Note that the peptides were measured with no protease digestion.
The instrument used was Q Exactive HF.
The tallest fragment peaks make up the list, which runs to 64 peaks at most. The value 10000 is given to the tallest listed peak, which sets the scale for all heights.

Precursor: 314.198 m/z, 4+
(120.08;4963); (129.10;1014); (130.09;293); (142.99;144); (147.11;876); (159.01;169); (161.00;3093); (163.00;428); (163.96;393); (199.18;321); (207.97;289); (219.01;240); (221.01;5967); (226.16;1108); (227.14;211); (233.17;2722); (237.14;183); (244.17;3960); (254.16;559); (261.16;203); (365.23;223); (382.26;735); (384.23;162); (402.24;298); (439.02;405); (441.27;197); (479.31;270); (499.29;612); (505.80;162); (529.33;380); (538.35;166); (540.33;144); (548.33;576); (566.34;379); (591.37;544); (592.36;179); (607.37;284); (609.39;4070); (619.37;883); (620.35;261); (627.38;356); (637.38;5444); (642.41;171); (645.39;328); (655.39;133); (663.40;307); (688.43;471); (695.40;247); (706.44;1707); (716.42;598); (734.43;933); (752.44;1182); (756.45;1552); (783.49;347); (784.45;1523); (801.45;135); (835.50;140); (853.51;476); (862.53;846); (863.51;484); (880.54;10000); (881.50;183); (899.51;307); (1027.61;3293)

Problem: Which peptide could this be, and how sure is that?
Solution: ILFPRKPSAPK
Estimated confidence: firm, 99%
Alternatives: -

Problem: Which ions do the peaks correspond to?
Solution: y1 +K 147.11, y2 +P 244.17, y4 +SA 402.24, y5 +P 499.29, y6 +K 627.38, y7 +R 783.49, y8 +P 880.54, y9 +F 1027.61, y1-H2O 129.10, y1-NH3 130.09, y2-H2O 226.16, y2-NH3 227.14, y4-H2O 384.23, y8-H2O 862.53, y8-NH3 863.51, b5-H2O 609.39, a2 199.18, int. LF-CO 233.17, int. PR 254.16, int. LF 261.16, int. PRK 382.26, int. PRKP 479.31, int. FPRK 529.33, int. PRKPS 566.34, int. PRKPSA 637.38, imm. F 120.08

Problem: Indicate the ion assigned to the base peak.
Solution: You are looking at y8 at m/z 880.54, which corresponds to the last 8 residues (PRKPSAPK), charge 1+.